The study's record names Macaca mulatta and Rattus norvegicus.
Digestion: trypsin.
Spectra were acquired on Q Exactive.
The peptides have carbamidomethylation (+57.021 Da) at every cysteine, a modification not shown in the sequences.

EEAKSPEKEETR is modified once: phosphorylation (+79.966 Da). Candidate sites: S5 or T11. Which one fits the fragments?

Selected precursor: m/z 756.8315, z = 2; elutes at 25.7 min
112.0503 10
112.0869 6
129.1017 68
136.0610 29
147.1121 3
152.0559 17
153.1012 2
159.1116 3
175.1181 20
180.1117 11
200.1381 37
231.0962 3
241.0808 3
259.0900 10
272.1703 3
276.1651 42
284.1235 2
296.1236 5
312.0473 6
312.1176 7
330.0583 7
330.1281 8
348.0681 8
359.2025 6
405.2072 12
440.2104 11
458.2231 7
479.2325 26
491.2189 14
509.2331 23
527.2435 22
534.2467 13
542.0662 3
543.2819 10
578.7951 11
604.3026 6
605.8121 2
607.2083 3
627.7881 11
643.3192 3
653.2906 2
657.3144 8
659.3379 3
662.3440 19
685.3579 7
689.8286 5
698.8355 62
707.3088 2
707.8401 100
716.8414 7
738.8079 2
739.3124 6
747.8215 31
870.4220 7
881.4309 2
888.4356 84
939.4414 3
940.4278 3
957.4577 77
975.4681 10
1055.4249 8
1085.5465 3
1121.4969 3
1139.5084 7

Take y2+ at 276.1651, y5+ at 662.3440 and y7+ at 888.4356: this evidence fits S5 and not T11. S5 bears the modification, and the peptide is EEAKS[+79.9663]PEKEETR.

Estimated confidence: very strong, 99%
Identified fragments:
| m/z | ion |
|---|---|
| 112.09 | imm R-NH3 |
| 175.12 | y1+ |
| 200.14 | int AK |
| 231.10 | a2+ |
| 241.08 | b2-H2O+ |
| 259.09 | b2+ |
| 276.17 | y2+ |
| 312.12 | b3-H2O+ |
| 330.13 | b3+ |
| 405.21 | y3+ |
| 440.21 | b4-H2O+ |
| 458.22 | b4+ |
| 479.23 | y8-H3PO4++ |
| 527.24 | b5-H3PO4+ |
| 534.25 | y4+ |
| 543.28 | y9-H3PO4++ |
| 578.80 | y10-H3PO4++ |
| 607.21 | b5-H2O+ |
| 627.79 | y10++ |
| 643.32 | y11-H3PO4++ |
| 662.34 | y5+ |
| 707.84 | p-H3PO4++ |
| 747.82 | p-H2O++ |
| 870.42 | y7-H2O+ |
| 881.43 | b8-H3PO4+ |
| 888.44 | y7+ |
| 957.46 | y8-H3PO4+ |
| 1055.42 | y8+ |
| 1085.55 | y9-H3PO4+ |
| 1139.51 | b10-H3PO4+ |